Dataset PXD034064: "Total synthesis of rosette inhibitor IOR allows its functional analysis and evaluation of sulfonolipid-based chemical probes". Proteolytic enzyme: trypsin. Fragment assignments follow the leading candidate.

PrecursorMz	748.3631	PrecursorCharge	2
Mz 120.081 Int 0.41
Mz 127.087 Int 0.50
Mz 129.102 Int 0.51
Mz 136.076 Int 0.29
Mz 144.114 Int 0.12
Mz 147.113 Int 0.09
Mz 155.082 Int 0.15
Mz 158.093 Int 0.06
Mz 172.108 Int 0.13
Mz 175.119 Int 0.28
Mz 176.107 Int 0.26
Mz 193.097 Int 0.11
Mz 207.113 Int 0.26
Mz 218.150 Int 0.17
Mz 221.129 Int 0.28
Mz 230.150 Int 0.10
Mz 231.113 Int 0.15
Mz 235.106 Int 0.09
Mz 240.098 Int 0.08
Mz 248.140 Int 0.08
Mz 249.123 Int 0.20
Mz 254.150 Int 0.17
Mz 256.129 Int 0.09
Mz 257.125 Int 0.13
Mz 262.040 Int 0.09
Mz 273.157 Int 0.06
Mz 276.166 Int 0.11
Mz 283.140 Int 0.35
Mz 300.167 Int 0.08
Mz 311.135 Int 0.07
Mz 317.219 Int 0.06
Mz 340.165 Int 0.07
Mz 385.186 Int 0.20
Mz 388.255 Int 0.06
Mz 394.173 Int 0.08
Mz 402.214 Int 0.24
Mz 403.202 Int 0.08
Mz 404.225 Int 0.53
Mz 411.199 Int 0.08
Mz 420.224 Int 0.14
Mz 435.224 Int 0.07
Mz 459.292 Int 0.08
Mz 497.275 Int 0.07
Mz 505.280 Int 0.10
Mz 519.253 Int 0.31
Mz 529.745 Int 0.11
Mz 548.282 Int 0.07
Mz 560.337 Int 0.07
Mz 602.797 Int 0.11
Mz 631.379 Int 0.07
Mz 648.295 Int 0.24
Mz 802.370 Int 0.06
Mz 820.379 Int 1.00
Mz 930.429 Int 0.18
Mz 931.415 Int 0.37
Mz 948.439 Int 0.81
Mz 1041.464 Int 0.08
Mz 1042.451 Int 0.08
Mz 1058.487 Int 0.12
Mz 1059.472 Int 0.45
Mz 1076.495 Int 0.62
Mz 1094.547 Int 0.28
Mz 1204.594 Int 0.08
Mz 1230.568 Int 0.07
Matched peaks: y1 +R (175.12), y2 +T (276.17), y3 +Q (404.23), y4 +D (519.25), y5 +E (648.30), y7 +AT (820.38), y8 +Q (948.44), y9 +Q (1076.50), b2 +FT (249.12), b3 +K(+43.01) (420.22), b4 +Q (548.28), y1-NH3 (158.09), y7-H2O (802.37), y8-H2O (930.43), y8-NH3 (931.42), y9-H2O (1058.49), y9-NH3 (1059.47), y9-H2O++ (529.75), y10-NH3 (1230.57), b2-H2O (231.11), b3-H2O (402.21), b3-NH3 (403.20), a2 (221.13), internal-QQ (257.13), internal-TK(+43.01) (273.16), internal-K(+43.01)Q (300.17), immonium F (120.08)
Proposed peptides: {"FTK(+43.01)QQATEDQTR": "90%"}
Explained intensity: 57%
Species: Salpingoeca rosetta
Measured neutral mass: 1494.712 Da
Order not shown by the fragments: F1-T2, A6-T7